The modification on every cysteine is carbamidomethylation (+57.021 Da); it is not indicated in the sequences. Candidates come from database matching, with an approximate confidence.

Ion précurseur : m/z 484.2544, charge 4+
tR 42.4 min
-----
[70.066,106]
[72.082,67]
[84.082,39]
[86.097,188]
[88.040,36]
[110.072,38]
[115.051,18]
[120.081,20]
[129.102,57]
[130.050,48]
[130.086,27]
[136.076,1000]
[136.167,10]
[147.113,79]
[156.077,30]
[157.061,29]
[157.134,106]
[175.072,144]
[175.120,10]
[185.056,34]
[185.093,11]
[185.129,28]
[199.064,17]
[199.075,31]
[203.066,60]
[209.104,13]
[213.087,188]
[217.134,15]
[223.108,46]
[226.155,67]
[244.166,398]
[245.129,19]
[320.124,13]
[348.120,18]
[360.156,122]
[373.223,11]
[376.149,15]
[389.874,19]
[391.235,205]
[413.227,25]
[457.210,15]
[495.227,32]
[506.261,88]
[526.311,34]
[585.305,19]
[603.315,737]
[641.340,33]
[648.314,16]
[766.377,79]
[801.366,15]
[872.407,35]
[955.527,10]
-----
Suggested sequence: AIVQHAETVIACDIHTR
Probability correct: 90%
Chemical formula: C82H136N26O26S
Explained intensity: 14%
Bonds covered: 7 of 16
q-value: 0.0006
Source protein: F420-0--gamma-glutamyl ligase (FUT82_04200, A0A0B7GWU1)
Fragment matches:
y1: 175.120
y3: 413.227
y4: 526.311
y5: 641.340
y6: 801.366
y7: 872.407
b2: 185.129
a2: 157.134
V immonium: 72.082
L/I immonium: 86.097
D immonium: 88.040
H immonium: 110.072
Looks chimeric with: DSYPDFPK (2+), giving y1 147.113, b2 203.066, y2 244.166, y3 391.235, y4 506.261, y5 603.315, y6 766.377

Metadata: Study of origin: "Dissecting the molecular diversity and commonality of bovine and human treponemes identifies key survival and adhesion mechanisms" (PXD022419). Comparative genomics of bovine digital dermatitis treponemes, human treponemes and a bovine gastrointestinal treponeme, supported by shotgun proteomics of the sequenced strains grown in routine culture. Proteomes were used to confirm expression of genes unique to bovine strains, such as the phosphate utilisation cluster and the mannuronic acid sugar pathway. Conditions of this sample: organism: Treponema phagedenis; material: cell pellet. The proteins were cleaved with trypsin. Mass spectrometer: Q Exactive.